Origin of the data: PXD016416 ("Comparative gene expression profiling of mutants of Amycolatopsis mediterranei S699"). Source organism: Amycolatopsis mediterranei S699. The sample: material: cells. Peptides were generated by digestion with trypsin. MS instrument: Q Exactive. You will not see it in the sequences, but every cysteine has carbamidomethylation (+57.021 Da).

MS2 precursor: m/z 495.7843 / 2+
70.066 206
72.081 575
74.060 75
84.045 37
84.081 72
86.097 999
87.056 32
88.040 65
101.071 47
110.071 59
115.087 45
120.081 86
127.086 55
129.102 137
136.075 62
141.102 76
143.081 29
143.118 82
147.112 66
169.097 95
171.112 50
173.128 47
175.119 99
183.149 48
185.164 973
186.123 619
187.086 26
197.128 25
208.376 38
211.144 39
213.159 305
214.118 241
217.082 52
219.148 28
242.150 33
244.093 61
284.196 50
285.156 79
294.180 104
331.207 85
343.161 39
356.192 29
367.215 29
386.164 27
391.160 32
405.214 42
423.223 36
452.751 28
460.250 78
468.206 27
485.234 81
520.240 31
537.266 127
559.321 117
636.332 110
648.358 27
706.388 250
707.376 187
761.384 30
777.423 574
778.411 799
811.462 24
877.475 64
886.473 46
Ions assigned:
147.112: y(1) +K
294.180: y(2) +F
423.223: y(3) +E
537.266: y(4) +N
636.332: y(5) +V
707.376: y(6) +A
778.411: y(7) +A
877.475: y(8) +V
213.159: b(2) +LV
284.196: b(3) +A
129.102: y(1)-18
405.214: y(3)-18
520.240: y(4)-17
761.384: y(7)-17
185.164: a(2)
115.087: int. AA-28
143.081: int. AA
143.118: int. VA-28
171.112: int. VA
186.123: int. VN-28
214.118: int. VN
242.150: int. VAA
244.093: int. NE
285.156: int. AVN
343.161: int. VNE
356.192: int. AAVN
391.160: int. NEF
72.081: imm V
84.045: imm E-18
84.081: imm K-17
86.097: imm L/I
87.056: imm N
120.081: imm F
First choice: LVAAVNEFK
How sure: secure, 99%
PTMs: none; Elemental formula: C46H75N11O13; Bonds covered: 8 of 8; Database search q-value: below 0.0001; From protein: ATP synthase subunit alpha (atpA, A0A9R0P570); Protein positions: 500-508; Taxon: Amycolatopsis mediterranei